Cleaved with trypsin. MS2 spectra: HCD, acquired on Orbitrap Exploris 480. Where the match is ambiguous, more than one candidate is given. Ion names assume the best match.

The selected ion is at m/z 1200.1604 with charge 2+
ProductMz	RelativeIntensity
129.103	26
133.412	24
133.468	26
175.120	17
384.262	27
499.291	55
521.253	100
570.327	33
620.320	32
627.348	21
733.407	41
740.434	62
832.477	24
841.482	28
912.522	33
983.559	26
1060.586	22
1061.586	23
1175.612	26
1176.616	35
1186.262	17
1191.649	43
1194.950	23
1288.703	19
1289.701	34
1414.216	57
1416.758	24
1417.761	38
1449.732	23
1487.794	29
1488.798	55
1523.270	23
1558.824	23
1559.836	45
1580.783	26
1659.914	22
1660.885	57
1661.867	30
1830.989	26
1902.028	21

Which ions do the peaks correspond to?
175.120 y1, 521.253 y5, 620.320 y6, 733.407 y7, 832.477 y8, 1060.586 y10, 1175.612 y11, 1288.703 y12, 1416.758 y13, 1487.794 y14, 1558.824 y15, 384.262 b4, 499.291 b5, 570.327 b6, 627.348 b7, 740.434 b8, 841.482 b9, 912.522 b10, 983.559 b11, 1191.649 parent-NH3++, 1061.586 y10 iso1, 1176.616 y11 iso1, 1417.761 y13 iso1

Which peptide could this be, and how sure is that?
KALADAGLTAAQIDEVVLVGGMTR
ID confidence: firm, 99%

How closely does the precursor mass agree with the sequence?
Calculation gives m/z 1200.1518, hence an error of +7.2 ppm.

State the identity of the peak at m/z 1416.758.
You are looking at y13 at m/z 1416.758, which corresponds to the last 13 residues (QIDEVVLVGGMTR), charge 1+.

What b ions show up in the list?
b4, b5, b6, b7, b8, b9, b10 and b11.

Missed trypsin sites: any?
1: after K1.